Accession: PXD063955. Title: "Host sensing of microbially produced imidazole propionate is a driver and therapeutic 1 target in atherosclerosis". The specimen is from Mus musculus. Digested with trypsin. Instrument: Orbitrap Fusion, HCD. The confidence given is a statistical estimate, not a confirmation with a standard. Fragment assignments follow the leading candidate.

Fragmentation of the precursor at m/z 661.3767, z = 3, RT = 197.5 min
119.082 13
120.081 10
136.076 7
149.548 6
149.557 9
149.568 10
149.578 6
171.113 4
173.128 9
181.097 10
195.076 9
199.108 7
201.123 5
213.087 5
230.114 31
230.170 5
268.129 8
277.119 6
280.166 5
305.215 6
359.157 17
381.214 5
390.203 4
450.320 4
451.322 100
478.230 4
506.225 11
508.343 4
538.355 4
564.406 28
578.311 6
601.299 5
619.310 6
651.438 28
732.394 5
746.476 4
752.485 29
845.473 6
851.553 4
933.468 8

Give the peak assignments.
* 120.08 = Imm-F
* 171.11 = internal-PT-CO
* 173.13 = internal-TV-CO
* 181.10 = internal-PT-H2O
* 199.11 = internal-PT
* 201.12 = internal-TV
* 213.09 = b(2)-NH3
* 230.11 = b(2)
* 277.12 = internal-EF
* 305.22 = tag ion
* 359.16 = b(3)
* 390.20 = internal-EFI
* 451.32 = y(1)
* 478.23 = a(4)
* 506.23 = b(4)
* 564.41 = y(2)
* 601.30 = b(5)-H2O
* 619.31 = b(5)
* 651.44 = y(3)
* 732.39 = b(6)
* 752.49 = y(4)
* 851.55 = y(5)
* 933.47 = b(8)

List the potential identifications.
TQEFILNSPTVTSIK(tmtpro) (99%)

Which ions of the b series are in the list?
b2, b3, b4, b5, b6 and b8.

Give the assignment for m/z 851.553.
Ion y(5) is the peak at m/z 851.553: the last 5 residues (VTSIK), charge 1+.

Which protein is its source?
Peroxisomal acyl-coenzyme A oxidase 1 (Acox1, Q9R0H0), residues 160 to 174; the same sequence is also encoded elsewhere (other genes: 2).

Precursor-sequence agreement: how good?
The computed m/z is 661.3758; the error is therefore +1.3 ppm.